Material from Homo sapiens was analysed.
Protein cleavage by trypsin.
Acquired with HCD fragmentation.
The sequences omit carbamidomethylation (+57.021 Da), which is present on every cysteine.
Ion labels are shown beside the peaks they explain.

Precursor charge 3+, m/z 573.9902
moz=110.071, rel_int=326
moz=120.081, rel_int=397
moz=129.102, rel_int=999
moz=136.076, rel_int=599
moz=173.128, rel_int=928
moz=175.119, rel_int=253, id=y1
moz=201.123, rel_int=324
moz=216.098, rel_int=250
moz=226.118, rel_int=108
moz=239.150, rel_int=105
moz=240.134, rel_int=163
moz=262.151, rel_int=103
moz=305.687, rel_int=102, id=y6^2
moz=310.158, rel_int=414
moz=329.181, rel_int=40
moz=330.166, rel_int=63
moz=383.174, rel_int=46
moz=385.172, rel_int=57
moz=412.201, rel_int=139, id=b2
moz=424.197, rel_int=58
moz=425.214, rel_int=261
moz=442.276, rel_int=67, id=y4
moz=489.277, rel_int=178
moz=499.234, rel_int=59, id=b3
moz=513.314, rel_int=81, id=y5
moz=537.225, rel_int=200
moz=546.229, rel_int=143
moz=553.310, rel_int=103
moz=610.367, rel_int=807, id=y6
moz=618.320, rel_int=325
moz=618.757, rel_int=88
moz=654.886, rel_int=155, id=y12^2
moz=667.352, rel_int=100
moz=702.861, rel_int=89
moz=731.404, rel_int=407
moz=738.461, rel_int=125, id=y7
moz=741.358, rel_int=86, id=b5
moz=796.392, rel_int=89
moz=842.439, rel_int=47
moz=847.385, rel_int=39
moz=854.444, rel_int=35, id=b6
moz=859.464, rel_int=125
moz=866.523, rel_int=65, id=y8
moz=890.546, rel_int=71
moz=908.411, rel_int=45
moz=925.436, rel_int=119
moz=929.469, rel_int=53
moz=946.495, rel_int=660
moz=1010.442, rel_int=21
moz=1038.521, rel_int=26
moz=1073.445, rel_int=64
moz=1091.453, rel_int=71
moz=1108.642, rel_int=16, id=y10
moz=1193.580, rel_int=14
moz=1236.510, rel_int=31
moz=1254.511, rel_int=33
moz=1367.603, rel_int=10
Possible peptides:
1) GK(bio)SLEIQKPAVAPR: 85%
Chemical formula: C76H130N22O21S
Intensity explained: 19%
Backbone bonds with an ion: 10 of 13
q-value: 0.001
Source protein: Protein PRRC2A (PRRC2A, P48634)
Protein positions: 28-41
Taxon: Homo sapiens
Observed mass: 1718.949 Da